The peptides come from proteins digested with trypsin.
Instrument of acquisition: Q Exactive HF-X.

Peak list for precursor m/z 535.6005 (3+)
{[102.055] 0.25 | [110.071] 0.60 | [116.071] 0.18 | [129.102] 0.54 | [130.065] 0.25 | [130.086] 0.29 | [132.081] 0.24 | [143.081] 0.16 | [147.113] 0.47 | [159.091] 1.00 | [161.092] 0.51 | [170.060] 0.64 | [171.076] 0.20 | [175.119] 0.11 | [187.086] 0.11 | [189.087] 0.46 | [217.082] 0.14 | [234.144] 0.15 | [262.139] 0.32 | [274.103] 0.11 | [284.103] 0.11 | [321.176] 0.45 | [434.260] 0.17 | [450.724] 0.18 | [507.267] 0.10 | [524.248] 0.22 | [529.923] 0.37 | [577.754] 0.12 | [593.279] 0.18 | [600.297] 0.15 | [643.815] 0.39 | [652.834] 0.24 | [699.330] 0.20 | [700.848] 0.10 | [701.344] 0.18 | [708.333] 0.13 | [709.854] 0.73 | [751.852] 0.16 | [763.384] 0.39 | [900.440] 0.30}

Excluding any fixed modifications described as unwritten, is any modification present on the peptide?
Modifications to report: none.

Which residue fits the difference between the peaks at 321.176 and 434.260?
Subtraction gives 113.084, which matches the residue mass of leucine or isoleucine (L/I) (113.084).

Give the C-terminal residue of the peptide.
K, lysine.

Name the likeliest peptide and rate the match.
WNYRPESTHLSSK (prob. 0.99)

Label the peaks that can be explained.
y_1 147.113
y_2 234.144
y_3 321.176
y_3++ 161.092
y_4 434.260
y_11++ 652.834
y_12++ 709.854
y_1-H2O 129.102
y_1-NH3 130.086
y_12-H2O++ 700.848
y_12-NH3++ 701.344
b_2-NH3 284.103
b_5-H2O 699.330
b_9-NH3++ 577.754
prec-NH3+++ 529.923
internal-ST-H2O 171.076
internal-ST 189.087
internal-ES 217.082
imm. E 102.055
imm. H 110.071
imm. W 159.091